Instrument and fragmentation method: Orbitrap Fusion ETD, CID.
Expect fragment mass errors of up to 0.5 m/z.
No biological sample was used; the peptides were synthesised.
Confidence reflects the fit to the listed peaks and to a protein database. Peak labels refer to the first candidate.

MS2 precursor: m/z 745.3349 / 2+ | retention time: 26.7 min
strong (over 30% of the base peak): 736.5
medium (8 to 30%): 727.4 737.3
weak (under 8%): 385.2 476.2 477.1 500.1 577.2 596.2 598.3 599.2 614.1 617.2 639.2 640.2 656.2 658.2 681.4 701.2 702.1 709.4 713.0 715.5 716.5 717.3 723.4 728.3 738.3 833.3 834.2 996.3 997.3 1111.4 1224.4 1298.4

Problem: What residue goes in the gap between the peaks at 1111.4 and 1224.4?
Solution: The difference is 113.0, which corresponds to leucine or isoleucine (L/I), residue mass 113.1.

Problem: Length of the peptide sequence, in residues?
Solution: A total of 11 residues.

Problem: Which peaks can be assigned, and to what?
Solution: {"477.1": "b4-NH3", "658.2": "b10++", "681.4": "y10++", "736.5": "parent-H2O++", "737.3": "parent-NH3++", "996.3": "y7", "997.3": "y7 13C", "1111.4": "y8", "1224.4": "y9"}

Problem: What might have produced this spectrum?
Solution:
#1 QHIDYGHWYDR - 95%

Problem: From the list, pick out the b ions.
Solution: b10.

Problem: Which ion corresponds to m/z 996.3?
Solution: m/z 996.3 is y7: the last 7 residues (YGHWYDR), charge 1+.

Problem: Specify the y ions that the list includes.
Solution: y7, y8, y9 and y10.